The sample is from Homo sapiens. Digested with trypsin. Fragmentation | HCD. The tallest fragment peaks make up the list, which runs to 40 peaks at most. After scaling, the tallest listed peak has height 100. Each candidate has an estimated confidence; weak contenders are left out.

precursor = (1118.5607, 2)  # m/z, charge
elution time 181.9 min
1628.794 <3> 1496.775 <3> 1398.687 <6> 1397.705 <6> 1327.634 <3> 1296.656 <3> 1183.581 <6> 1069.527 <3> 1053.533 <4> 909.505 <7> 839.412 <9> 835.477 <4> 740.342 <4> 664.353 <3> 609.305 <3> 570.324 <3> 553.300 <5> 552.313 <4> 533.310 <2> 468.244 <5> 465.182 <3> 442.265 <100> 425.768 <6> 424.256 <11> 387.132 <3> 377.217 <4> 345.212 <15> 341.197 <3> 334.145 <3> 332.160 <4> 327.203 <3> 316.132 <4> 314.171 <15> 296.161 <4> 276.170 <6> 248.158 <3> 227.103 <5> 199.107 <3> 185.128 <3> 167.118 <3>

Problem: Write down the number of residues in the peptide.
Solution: 19 amino acid residues.

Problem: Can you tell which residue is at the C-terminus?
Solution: Lysine [K].

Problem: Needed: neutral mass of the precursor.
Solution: M = (m/z − 1.00728) × 2 = 2235.107 Da.

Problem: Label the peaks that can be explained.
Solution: 248.16: y2 | 345.21: y3 | 442.27: y4 | 570.32: y5 | 909.51: y8 | 1069.53: y9 | 1183.58: y10 | 1296.66: y11 | 1397.71: y12 | 1496.78: y13 | 276.17: b2 | 377.22: b3 | 609.31: b5 | 740.34: b6 | 839.41: b7 | 327.20: y3-H2O | 424.26: y4-H2O | 552.31: y5-H2O | 553.30: y5-NH3 | 199.11: internal-PT | 227.10: internal-PE | 296.16: internal-PPT | 316.13: internal-TTM-H2O | 332.16: internal-MVT | 334.15: internal-TTM | 387.13: internal-C(+57.02)PE | 465.18: internal-TTMM | 468.24: internal-PELQ

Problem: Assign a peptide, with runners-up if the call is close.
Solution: KFTTMMVTLNC(+57.02)PELQPPTK
Probability correct: 0.99
Lower-ranked matches: none